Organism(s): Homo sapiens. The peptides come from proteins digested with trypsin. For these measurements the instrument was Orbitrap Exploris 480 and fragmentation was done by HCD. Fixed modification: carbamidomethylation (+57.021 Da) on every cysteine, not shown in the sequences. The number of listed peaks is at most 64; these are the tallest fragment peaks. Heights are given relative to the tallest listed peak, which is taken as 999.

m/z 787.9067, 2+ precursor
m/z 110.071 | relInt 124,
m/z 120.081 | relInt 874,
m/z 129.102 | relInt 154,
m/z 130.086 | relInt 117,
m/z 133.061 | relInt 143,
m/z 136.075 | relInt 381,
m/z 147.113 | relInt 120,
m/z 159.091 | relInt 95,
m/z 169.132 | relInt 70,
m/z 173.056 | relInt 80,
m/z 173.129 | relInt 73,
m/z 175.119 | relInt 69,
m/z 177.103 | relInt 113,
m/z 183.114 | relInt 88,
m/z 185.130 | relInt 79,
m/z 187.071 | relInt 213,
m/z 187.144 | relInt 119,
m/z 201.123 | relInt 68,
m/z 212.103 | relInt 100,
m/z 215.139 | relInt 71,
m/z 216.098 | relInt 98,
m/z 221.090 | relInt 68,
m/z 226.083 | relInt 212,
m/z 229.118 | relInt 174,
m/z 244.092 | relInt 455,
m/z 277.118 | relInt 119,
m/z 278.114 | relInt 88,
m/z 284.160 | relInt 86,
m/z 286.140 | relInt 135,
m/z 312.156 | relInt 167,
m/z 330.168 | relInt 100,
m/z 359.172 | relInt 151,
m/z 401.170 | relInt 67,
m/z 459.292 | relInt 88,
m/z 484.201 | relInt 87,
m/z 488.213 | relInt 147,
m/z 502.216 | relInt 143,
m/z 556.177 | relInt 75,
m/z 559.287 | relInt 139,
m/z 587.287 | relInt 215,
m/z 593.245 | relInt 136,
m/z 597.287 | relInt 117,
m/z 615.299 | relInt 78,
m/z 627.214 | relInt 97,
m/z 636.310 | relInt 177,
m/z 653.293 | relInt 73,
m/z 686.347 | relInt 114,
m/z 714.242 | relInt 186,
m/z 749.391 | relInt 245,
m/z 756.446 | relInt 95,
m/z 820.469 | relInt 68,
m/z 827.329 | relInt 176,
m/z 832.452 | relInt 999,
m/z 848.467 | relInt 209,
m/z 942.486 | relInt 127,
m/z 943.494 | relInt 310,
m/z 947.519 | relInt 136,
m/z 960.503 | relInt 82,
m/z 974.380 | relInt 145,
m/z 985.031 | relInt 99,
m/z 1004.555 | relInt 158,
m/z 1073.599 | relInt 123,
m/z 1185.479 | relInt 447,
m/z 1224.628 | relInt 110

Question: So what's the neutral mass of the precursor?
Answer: In daltons, 1573.799, from (m/z − 1.00728) × 2.

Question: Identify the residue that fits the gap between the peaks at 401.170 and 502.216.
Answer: For a gap of 101.046, the match is threonine (T), with residue mass 101.048.

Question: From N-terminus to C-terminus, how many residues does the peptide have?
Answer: Residues: 14.

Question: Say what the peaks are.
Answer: [(147.113, "y(1) +K"), (459.292, "y(4) +NVV"), (832.452, "y(7) +PFE"), (960.503, "y(8) +Q"), (1073.599, "y(9) +L"), (173.056, "b(2) +GD"), (286.140, "b(3) +L"), (401.170, "b(4) +D"), (502.216, "b(5) +T"), (615.299, "b(6) +L"), (129.102, "y(1)-H2O"), (130.086, "y(1)-NH3"), (943.494, "y(8)-NH3"), (484.201, "b(5)-H2O"), (597.287, "b(6)-H2O"), (312.156, "LDT-H2O internal"), (330.168, "LDT internal"), (488.213, "PFEN internal"), (587.287, "PFENV internal"), (686.347, "PFENVV internal"), (120.081, "F immonium")]

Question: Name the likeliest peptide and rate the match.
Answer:
* GDLDTLQPFENVVK: 0.99

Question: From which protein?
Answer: Retroviral-like aspartic protease 1 (ASPRV1, Q53RT3), residues 231 to 244.

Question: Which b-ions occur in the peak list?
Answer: b2, b3, b4, b5 and b6.